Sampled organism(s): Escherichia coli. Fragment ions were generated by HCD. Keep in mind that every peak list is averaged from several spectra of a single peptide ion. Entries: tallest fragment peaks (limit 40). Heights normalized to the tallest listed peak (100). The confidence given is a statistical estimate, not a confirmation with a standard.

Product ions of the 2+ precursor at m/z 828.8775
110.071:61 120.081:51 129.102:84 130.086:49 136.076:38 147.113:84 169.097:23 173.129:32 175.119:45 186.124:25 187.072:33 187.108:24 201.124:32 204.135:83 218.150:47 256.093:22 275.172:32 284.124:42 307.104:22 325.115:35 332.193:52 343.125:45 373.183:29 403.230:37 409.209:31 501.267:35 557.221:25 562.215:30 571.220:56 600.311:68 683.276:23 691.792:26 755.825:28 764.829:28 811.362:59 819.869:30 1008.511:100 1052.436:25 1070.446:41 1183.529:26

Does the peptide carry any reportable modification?
Yes. Present: a potassium ion in place of a proton on E12.

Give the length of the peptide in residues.
It has 18 residues.

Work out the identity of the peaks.
y1-H2O 129.102
y1-NH3 130.086
y1 147.113
internal SL-CO 173.129
y2-H2O 186.124
b2 187.072
y2-NH3 187.108
internal SL 201.124
y2 204.135
b3-H2O 256.093
y3 275.172
y4 332.193
b4-H2O 343.125
y5 403.230
p-H2O++ 819.869
y12-H2O 1052.436
y12 1070.446
y13 1183.529

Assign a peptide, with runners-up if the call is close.
EGSSLLGSDAGELAGAGK with a potassium ion in place of a proton (+37.956 Da); the site is not settled, very strong

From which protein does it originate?
4-hydroxy-tetrahydrodipicolinate reductase (dapB, P04036), residues 40 to 57.